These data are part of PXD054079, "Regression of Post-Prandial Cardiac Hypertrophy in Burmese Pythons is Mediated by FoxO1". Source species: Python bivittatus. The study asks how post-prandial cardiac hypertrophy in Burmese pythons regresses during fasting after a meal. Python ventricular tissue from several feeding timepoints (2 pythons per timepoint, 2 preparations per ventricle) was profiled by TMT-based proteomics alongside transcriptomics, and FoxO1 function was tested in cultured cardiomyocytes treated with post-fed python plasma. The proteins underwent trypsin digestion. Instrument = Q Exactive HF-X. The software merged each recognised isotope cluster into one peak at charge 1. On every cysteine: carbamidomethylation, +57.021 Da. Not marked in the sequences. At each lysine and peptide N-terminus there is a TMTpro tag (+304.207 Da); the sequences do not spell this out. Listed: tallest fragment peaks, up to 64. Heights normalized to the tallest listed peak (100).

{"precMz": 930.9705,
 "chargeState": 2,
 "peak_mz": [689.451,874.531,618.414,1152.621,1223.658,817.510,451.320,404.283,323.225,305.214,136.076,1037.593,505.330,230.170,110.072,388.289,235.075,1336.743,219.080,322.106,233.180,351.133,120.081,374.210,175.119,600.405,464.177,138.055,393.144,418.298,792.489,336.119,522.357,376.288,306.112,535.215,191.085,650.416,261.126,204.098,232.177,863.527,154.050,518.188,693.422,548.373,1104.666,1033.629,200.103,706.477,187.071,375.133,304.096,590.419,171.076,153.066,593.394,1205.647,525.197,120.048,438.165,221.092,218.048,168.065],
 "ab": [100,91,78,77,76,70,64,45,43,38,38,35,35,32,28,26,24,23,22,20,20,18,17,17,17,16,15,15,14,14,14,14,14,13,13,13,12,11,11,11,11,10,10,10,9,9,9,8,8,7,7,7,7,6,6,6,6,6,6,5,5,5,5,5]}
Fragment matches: y2 204.098, y3 351.133, y4 438.165, y5 525.197, b1 404.283, b2 505.330, b3 618.414, b4 689.451, b5 817.510, b6 874.531, b7 1037.593, b8 1152.621, b9 1223.658, b10 1336.743, y2-NH3 187.071, b3-H2O 600.405, b9-H2O 1205.647, a1 376.288, a3 590.419, int(M(ox)A-CO) 191.085, int(AQ) 200.103, int(M(ox)A) 219.080, int(GY) 221.092, int(SM(ox)) 235.075, int(SSM(ox)-H2O) 304.096, int(SM(ox)A) 306.112, int(SSM(ox)) 322.106, int(GYD) 336.119, int(SSM(ox)A) 393.144, int(QGYD) 464.177, Imm-Y 136.076, tag ion 305.214
Candidates:
#1 VTIAQGYDALSSM(ox)AN: 0.99
Modified residues: oxidation on M13
Bond coverage: 13 of 14
Specificity: one end was not made by the enzyme
Residues whose order the peaks leave open: A14-N15